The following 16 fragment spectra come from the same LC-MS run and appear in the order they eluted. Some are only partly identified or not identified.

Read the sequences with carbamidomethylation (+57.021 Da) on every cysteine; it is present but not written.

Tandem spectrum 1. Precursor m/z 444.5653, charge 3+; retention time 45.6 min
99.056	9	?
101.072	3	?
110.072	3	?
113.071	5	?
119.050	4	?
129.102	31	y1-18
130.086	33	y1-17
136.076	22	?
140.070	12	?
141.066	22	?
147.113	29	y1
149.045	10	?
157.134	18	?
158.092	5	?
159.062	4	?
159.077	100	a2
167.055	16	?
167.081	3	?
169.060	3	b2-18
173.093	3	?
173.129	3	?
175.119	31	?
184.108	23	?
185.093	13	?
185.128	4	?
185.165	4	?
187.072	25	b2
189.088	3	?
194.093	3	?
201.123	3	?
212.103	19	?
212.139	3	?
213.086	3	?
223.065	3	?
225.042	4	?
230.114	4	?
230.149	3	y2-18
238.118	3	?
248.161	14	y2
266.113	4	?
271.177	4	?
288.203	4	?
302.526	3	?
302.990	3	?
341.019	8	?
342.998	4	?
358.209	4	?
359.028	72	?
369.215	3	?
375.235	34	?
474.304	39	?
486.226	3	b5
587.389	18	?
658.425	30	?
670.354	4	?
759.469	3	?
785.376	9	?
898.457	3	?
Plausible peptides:
#1 DADAIAREELTK (90%)
Mods: none; Elemental formula: C55H94N16O22; Measured neutral mass: 1330.674 Da
Likely interfering peptide: QTALVSLR (2+, m/z 444.27): 175.119 = y1 | 230.114 = b2 | 288.203 = y2 | 375.235 = y3 | 474.304 = y4 | 587.389 = y5 | 658.425 = y6 | 759.469 = y7

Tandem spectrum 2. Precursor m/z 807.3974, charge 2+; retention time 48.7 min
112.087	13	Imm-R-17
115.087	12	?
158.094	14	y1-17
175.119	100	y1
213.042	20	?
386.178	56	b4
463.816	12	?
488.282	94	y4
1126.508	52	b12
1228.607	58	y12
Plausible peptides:
#1 GGDRPAAESVADAIER (60%)
Measured neutral mass: 1612.780 Da

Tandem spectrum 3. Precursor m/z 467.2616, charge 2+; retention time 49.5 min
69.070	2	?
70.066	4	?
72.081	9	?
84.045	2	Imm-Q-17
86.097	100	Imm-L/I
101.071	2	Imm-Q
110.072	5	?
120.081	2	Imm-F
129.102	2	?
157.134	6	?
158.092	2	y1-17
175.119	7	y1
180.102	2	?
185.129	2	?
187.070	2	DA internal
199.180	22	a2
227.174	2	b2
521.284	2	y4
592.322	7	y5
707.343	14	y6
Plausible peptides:
#1 IIDAAQFR (90%)
#2 ILDAAQFR (10%)
The I/L forms fit the peaks equally well.
Mods: none; Elemental formula: C42H68N12O12; Measured neutral mass: 932.509 Da

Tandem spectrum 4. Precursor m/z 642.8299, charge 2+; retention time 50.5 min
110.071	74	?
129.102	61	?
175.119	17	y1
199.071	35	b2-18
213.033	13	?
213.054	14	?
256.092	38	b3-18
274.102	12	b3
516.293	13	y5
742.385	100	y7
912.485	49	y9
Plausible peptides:
#1 DTGVGLPEGQVGR (90%)
Mods: none; Elemental formula: C53H89N17O20; Measured neutral mass: 1283.645 Da

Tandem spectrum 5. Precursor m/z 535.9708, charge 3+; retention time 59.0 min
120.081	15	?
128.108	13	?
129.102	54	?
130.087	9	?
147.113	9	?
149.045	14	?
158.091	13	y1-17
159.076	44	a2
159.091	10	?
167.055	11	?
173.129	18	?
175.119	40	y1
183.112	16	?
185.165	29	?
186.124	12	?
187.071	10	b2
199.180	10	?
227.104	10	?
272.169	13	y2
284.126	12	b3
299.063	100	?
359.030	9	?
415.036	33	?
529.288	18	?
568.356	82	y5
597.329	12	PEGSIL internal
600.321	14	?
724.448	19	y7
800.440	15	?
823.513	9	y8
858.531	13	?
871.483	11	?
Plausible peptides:
#1 DAPEGSILVGVPAKPR (90%)
Mods: none; Elemental formula: C71H120N20O22; Measured neutral mass: 1604.891 Da

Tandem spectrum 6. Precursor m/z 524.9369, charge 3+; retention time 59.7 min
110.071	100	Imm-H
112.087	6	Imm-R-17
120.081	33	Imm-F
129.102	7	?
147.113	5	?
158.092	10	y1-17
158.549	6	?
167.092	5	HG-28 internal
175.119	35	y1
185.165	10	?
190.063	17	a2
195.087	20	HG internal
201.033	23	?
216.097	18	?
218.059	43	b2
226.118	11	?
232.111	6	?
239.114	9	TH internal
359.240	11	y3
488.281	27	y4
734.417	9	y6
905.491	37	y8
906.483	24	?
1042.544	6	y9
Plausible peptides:
#1 GCVLTHGNFVELAR (99%)
Mods: only the fixed ones; Elemental formula: C68H109N21O20S; Measured neutral mass: 1571.789 Da

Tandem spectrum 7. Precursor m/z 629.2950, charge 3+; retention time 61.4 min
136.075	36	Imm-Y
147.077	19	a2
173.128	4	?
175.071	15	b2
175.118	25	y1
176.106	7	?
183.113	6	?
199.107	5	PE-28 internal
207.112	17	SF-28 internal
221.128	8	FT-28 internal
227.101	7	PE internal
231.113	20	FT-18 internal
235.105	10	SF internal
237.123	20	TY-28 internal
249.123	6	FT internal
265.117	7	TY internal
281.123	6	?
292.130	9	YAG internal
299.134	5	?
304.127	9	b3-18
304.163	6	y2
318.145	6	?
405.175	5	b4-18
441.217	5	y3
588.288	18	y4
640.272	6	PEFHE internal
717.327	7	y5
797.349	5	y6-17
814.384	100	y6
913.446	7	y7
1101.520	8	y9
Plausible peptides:
#1 SSFTYAGASTVPEFHER (99%)
Mods: none; Elemental formula: C84H120N22O28; Measured neutral mass: 1884.863 Da

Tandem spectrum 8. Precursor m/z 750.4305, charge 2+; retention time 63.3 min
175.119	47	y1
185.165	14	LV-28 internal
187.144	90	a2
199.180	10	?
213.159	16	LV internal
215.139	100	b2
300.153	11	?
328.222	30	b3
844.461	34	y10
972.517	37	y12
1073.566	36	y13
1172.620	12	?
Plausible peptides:
#1 TILVTGAGGGIGGATVR (90%)
Mods: none; Elemental formula: C64H114N20O21; Measured neutral mass: 1498.846 Da

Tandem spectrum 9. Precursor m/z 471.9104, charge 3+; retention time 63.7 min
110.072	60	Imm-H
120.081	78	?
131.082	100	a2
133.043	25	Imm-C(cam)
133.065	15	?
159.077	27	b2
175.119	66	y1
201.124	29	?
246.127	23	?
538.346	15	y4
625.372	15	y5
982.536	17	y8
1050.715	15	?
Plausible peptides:
#1 SACLDLESHLIR (90%)
Mods: only the fixed ones; Elemental formula: C59H100N18O20S; Measured neutral mass: 1412.709 Da

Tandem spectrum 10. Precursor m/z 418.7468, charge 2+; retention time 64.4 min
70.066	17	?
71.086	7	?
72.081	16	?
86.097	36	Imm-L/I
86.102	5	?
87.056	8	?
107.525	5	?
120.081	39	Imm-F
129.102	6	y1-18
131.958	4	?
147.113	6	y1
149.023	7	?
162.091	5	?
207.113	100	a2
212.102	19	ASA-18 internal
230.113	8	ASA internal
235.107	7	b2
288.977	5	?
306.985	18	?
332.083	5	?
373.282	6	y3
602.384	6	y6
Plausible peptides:
#1 SFASALLK (90%)
Mods: none; Elemental formula: C39H65N9O11; Measured neutral mass: 835.479 Da

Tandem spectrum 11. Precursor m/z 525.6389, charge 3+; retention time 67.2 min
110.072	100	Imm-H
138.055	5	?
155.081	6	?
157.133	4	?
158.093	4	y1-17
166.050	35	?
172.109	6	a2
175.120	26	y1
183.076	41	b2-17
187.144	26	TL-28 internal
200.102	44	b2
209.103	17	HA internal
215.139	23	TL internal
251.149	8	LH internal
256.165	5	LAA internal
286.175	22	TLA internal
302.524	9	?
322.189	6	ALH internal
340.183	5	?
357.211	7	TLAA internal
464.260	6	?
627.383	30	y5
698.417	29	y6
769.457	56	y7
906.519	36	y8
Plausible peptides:
#1 AQTLAALHAAPEILR (90%)
Mods: none; Elemental formula: C70H119N21O20; Measured neutral mass: 1573.895 Da

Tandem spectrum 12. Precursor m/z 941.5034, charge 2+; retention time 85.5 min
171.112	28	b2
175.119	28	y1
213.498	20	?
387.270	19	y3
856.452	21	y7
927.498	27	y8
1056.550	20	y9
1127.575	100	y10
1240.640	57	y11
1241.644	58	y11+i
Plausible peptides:
#1 AVLDGSVIAEAPQEDLVR (90%)
Mods: none; Elemental formula: C81H136N22O29; Measured neutral mass: 1880.992 Da

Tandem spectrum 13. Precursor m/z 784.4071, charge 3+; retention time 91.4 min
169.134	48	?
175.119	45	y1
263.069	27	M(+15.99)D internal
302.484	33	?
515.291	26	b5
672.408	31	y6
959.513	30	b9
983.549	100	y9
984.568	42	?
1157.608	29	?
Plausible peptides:
#1 SGLTRPTFVM(+15.99)DFPVDTSPLVR (90%)
Mods: oxidation on M10; Elemental formula: C105H167N27O32S; Measured neutral mass: 2350.199 Da

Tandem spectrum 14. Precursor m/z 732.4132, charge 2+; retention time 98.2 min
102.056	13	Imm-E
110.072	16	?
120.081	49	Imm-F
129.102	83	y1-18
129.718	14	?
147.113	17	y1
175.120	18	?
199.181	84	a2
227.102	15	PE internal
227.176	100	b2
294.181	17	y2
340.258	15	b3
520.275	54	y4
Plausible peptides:
#1 IILLVDNYPEFK (90%)
Mods: none; Elemental formula: C71H110N14O19; Measured neutral mass: 1462.812 Da

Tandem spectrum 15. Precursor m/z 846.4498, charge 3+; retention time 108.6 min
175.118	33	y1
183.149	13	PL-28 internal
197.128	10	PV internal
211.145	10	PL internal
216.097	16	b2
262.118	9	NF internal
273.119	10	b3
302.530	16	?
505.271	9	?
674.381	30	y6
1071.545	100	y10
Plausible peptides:
#1 SQGATPVVAPLINFAPANDAVTLDR (60%)
Measured neutral mass: 2536.328 Da

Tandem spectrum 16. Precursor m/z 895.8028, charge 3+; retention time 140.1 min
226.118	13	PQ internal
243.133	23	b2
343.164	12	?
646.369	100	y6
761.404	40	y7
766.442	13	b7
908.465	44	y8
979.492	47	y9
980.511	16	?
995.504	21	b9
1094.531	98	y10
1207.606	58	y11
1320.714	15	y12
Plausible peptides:
#1 IEKPQAVDNLEQIIDAFDGIMVAR (90%)
Mods: none; Elemental formula: C118H193N31O38S; Measured neutral mass: 2684.387 Da

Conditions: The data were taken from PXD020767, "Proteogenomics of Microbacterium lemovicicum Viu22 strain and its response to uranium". Material from Microbacterium sp. LEw-1055 was analysed. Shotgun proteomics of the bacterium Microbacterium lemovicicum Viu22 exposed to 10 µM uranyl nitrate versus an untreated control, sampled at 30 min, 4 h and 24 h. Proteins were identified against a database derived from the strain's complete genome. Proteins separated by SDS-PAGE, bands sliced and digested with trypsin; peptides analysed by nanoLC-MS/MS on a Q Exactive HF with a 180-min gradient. Sample conditions: strain: Viu22. Proteins were subjected to digestion with trypsin. The measurements were made on Q Exactive HF.